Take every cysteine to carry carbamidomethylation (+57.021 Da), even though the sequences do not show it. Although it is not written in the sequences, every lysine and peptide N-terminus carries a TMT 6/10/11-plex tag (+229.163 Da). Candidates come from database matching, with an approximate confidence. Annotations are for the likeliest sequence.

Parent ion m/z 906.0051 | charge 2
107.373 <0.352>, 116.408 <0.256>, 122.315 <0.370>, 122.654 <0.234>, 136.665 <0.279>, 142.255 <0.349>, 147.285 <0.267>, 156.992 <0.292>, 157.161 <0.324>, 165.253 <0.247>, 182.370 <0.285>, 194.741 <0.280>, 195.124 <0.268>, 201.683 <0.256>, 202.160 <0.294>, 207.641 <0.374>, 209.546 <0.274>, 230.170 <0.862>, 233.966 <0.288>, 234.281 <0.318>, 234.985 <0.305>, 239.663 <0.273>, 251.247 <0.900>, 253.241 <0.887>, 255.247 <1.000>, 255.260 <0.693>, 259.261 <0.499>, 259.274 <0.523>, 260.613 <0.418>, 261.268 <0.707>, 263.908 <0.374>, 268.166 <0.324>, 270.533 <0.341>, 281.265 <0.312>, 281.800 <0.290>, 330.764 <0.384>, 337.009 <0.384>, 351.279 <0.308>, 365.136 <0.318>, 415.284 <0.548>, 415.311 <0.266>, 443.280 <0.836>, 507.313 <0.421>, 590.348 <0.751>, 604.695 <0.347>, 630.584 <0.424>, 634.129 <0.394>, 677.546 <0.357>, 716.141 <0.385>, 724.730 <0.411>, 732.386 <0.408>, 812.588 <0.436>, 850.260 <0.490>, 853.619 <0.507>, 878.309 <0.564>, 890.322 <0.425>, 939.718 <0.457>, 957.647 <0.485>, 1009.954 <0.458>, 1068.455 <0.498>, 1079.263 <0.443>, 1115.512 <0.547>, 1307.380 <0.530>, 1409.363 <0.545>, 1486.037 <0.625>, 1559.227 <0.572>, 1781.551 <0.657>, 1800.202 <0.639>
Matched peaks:
507.313  y2 +MK
443.280  b2 +NV
590.348  b3 +F
415.284  a2
230.170  intact tag
Putative peptide: NVFLTLEEEMK [0.90]
Modified residues: only the fixed ones | Formula: C76[13C]8H137N15[15N]2O24S | Error: +0.2 ppm | Intensity explained: 11% | Backbone bonds with an ion: 3 of 10 | Protein match: FERM domain-containing protein 8 (MGAL_10B063663, A0A8B6E5T3) | Organism: Mytilus galloprovincialis | Measured neutral mass: 1809.996 Da

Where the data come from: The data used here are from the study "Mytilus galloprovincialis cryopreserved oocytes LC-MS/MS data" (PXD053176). In terms of species, the sample is from Mytilus galloprovincialis. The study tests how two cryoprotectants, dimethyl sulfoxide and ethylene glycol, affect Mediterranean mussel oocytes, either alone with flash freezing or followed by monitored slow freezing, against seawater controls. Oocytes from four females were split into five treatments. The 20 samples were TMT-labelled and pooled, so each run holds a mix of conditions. Conditions of this sample: material: oocytes; multiplexed conditions: seawater control, DMSO 1.5 M, ethylene glycol 1.5 M, each cryoprotectant with flash freezing or monitored slow freezing; fraction: 4. The protease used was trypsin. Which instrument? LTQ Orbitrap Elite.